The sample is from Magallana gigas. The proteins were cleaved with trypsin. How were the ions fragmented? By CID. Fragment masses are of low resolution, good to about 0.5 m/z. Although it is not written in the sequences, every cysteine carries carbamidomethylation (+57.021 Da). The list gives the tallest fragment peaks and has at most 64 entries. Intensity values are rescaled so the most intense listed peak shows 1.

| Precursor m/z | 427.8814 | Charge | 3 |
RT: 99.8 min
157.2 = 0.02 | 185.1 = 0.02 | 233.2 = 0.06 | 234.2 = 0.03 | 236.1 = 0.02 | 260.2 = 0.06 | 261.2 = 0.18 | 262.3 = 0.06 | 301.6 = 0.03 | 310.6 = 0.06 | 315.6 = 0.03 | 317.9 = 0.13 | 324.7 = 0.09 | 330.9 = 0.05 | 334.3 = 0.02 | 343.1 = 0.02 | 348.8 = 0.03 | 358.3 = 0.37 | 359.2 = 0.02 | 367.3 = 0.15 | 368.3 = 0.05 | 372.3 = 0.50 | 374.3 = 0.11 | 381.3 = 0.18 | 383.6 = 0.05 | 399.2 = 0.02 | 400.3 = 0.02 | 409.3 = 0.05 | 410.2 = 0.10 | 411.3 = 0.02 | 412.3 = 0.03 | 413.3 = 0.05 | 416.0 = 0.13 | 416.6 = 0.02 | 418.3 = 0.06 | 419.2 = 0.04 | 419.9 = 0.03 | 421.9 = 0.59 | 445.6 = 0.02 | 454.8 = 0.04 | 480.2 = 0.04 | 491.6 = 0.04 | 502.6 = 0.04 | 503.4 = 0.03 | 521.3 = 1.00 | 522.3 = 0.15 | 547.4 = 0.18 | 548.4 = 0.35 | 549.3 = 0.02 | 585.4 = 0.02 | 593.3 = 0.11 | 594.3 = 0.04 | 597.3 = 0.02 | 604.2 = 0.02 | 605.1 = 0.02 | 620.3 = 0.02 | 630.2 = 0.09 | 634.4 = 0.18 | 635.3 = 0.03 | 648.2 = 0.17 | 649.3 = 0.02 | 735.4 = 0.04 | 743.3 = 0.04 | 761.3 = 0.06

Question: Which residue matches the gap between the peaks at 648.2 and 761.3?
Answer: Between the peaks lies a gap of 113.1, matching leucine or isoleucine (L/I), for which the residue mass is 113.1.

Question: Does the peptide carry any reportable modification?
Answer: No, there is none to report.

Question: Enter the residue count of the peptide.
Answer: Residues: 10.

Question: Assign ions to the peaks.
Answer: y2 260.2, y3 374.3, y4 521.3, y4++ 261.2, y5 634.4, y5++ 317.9, y6 735.4, b3 416.0, b5 648.2, b5++ 324.7, b6 761.3, b6++ 381.3, b7++ 454.8, b5-H2O 630.2, b6-H2O 743.3, b6-H2O++ 372.3, precursor-H2O+++ 421.9, y4 13C 522.3, y5 13C 635.3, b5 13C 649.3

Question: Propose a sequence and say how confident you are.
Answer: DHYMTLFNLK
Posterior probability: 99%

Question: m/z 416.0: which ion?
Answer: Peak m/z 416.0 -> b3: the first 3 residues (DHY), charge 1+.

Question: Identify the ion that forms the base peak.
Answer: The identity of the m/z 521.3 peak is y4: the last 4 residues (FNLK), charge 1+.

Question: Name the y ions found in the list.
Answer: y2, y3, y4, y5 and y6.